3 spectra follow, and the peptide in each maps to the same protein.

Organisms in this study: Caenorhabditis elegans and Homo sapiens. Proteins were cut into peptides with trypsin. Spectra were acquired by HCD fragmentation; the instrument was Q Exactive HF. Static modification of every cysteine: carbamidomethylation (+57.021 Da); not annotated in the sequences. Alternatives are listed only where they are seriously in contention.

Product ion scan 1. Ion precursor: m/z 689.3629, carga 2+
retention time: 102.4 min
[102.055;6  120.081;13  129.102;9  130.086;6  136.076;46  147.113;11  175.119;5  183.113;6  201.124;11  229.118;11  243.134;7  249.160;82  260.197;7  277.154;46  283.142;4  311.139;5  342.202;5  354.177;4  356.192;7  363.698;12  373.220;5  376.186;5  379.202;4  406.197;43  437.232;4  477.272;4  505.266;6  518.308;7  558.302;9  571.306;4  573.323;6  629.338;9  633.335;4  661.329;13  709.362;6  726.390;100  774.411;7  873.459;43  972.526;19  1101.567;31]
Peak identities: 175.119 (y1 +R), 373.220 (y3 +PT), 558.302 (y6 +GGA), 629.338 (y7 +A), 726.390 (y8 +P), 363.698 (y8^2), 873.459 (y9 +F), 437.232 (y9^2), 972.526 (y10 +V), 1101.567 (y11 +E), 277.154 (b2 +YI), 406.197 (b3 +E), 505.266 (b4 +V), 356.192 (y3-NH3), 709.362 (y8-NH3), 249.160 (a2), 477.272 (a4), 201.124 (internal EV-CO), 229.118 (internal EV), 243.134 (internal IE), 283.142 (internal PAGG), 342.202 (internal IEV), 354.177 (internal PAGGA), 376.186 (internal EVF), 102.055 (E immonium), 120.081 (F immonium), 136.076 (Y immonium)
Best candidate: YIEVFPAGGAPTR (confidence 99%)

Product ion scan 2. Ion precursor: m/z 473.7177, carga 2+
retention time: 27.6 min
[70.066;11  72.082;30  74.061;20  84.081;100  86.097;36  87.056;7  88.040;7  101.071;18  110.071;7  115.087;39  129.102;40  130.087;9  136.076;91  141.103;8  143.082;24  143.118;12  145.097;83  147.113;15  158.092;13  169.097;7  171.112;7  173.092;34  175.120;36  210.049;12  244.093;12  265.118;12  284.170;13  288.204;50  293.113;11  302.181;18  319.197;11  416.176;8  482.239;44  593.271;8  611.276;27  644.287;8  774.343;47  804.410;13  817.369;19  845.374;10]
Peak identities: 175.120 (y1 +R), 482.239 (y4 +SYG), 611.276 (y5 +E), 774.343 (y6 +Y), 845.374 (y7 +A), 173.092 (b2 +TA), 158.092 (y1-NH3), 593.271 (y5-H2O), 74.061 (a1), 145.097 (a2), 265.118 (internal YE-CO), 293.113 (internal YE), 136.076 (Y immonium)
Best candidate: TAYESYGR (confidence 99%)

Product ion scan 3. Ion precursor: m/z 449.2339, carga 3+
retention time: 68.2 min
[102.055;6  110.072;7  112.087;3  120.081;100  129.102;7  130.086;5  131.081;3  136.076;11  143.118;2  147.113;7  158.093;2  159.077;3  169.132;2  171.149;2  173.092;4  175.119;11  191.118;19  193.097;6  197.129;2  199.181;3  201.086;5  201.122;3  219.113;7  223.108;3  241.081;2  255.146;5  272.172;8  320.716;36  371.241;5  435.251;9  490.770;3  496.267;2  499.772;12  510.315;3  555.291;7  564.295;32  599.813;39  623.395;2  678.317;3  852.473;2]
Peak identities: 175.119 (y1 +R), 272.172 (y2 +P), 371.241 (y3 +V), 320.716 (y5^2 +LR), 435.251 (y7^2 +ND), 499.772 (y8^2 +E), 564.295 (y9^2 +E), 599.813 (y10^2 +A), 219.113 (b2 +FA), 158.093 (y1-NH3), 255.146 (y2-NH3), 510.315 (y4-NH3), 623.395 (y5-NH3), 852.473 (y7-NH3), 490.770 (y8-H2O^2), 555.291 (y9-H2O^2), 191.118 (a2), 169.132 (internal VP-CO), 173.092 (internal AE-CO), 197.129 (internal VP), 201.086 (internal AE), 102.055 (E immonium), 112.087 (R-NH3 immonium), 120.081 (F immonium)
Best candidate: FAEENDLRVPR (confidence 99%)

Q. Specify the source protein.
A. RRM domain-containing protein (hrpf-1, Q9BIB7, Caenorhabditis elegans).

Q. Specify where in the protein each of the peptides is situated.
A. YIEVFPAGGAPTR (71-83), FAEENDLRVPR (206-216), TAYESYGR (308-315).

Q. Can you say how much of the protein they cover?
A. The coverage comes to 32 of 549 residues, or 6%.